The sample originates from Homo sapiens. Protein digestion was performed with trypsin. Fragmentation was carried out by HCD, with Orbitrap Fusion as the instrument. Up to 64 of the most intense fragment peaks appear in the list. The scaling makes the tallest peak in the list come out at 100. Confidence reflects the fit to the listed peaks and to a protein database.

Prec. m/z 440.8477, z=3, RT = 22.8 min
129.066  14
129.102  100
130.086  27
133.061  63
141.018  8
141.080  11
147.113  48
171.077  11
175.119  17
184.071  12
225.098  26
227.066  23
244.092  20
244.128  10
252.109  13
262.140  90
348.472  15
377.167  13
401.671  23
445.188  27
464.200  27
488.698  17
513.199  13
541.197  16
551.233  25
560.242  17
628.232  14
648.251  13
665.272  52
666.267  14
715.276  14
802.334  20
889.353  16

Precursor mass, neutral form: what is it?
Take the m/z, subtract 1.00728, multiply what remains by 3, and you get 1319.521 Da.

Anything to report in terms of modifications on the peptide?
No, none.

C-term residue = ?
Lysine, i.e. K.

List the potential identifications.
DQTSSHNSSDDK, 0.99

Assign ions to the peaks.
y1-H2O 129.10
y2 262.14
y6 665.27
y1 147.11
y1-NH3 130.09
y8^2 445.19
y4 464.20
internal-SH 225.10
y5 551.23
b2-NH3 227.07
y7^2 401.67
y7 802.33
b2 244.09
y9^2 488.70
y8 889.35
y6-NH3 648.25
internal-HN 252.11
y3 377.17
y2-H2O 244.13